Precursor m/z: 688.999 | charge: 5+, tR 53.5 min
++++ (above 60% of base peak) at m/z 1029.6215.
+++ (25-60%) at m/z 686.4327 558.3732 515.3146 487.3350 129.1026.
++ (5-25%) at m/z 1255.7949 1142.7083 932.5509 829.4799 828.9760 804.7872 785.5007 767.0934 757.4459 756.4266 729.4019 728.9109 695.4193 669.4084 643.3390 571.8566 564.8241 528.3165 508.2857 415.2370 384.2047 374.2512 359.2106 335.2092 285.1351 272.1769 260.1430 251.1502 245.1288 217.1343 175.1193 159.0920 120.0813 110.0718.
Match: MKVFHLSLSQSVVLRHHWILPFVQALKAR
ID confidence: very strong, 99%
Modified residues: none | Chemical formula: C162H258N46O35S | Monoisotopic mass: 3439.9543 Da | Intensity explained: 79% | Organism: Homo sapiens | Measured neutral mass: 3439.959 Da | Residues the ladder does not order: M1-K2, F4-H5, S7-Q10, S11-V12, L14-W18, P21-F22, K27-A28
Matched peaks: 175.1193 = y1 | 374.2512 = y3 | 487.3350 = y4 | 558.3732 = y5 | 686.4327 = y6 | 785.5007 = y7 | 1029.6215 = y9 | 515.3146 = y9++ | 1142.7083 = y10 | 571.8566 = y10++ | 1255.7949 = y11 | 695.4193 = y17+++ | 757.4459 = y19+++ | 260.1430 = b2 | 359.2106 = b3 | 643.3390 = b5 | 756.4266 = b6 | 728.9109 = b13++ | 729.4019 = b18+++ | 767.0934 = b19+++ | 804.7872 = b20+++ | 669.4084 = y6-NH3 | 335.2092 = y6-NH3++ | 245.1288 = b4-NH3++ | 251.1502 = int. HL | 285.1351 = int. FH | 384.2047 = int. VFH | 110.0718 = immonium H | 120.0813 = immonium F | 159.0920 = immonium W

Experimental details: Sample organism: Homo sapiens. enzyme=trypsin. Fragmentation type: HCD.